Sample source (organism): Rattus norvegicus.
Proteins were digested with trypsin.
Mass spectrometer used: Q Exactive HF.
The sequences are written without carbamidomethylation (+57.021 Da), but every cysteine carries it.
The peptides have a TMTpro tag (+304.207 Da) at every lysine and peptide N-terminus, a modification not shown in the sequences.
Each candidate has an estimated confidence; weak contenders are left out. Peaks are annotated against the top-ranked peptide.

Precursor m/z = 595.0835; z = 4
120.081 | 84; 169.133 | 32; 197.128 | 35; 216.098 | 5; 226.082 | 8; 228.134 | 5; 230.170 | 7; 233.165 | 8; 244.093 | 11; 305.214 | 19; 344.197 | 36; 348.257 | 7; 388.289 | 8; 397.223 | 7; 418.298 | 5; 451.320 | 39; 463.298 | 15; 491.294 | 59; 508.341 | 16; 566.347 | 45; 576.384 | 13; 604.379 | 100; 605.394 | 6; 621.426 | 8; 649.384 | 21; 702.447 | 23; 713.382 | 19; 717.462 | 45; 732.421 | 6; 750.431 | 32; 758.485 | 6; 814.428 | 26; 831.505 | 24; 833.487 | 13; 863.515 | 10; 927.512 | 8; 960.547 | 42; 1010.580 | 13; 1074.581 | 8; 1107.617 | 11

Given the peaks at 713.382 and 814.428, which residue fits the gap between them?
The gap is 101.046, which matches threonine (T), residue mass 101.048.

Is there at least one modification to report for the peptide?
Yes, this peptide carries oxidation on M12.

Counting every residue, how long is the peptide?
A total of 14 residues.

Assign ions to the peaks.
120.081 [immonium F] | 169.133 [internal-PV-CO] | 197.128 [internal-PV] | 216.098 [internal-NE-CO] | 226.082 [internal-NE-H2O] | 228.134 [internal-LN] | 244.093 [internal-NE] | 305.214 [tag ion] | 344.197 [internal-FPV] | 451.320 [y1] | 463.298 [a1] | 491.294 [b1] | 566.347 [y2] | 576.384 [a2] | 604.379 [b2] | 649.384 [y3-CH4SO] | 713.382 [y3] | 717.462 [b3] | 750.431 [y4-CH4SO] | 814.428 [y4] | 831.505 [b4] | 863.515 [y5-CH4SO] | 927.512 [y5] | 960.547 [b5] | 1010.580 [y6-CH4SO] | 1074.581 [y6] | 1107.617 [b6]

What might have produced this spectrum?
WLLNEFPVFITM[Oxidation]DK - confident

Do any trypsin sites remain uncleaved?
No.

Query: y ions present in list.
y1, y2, y3, y4, y5 and y6.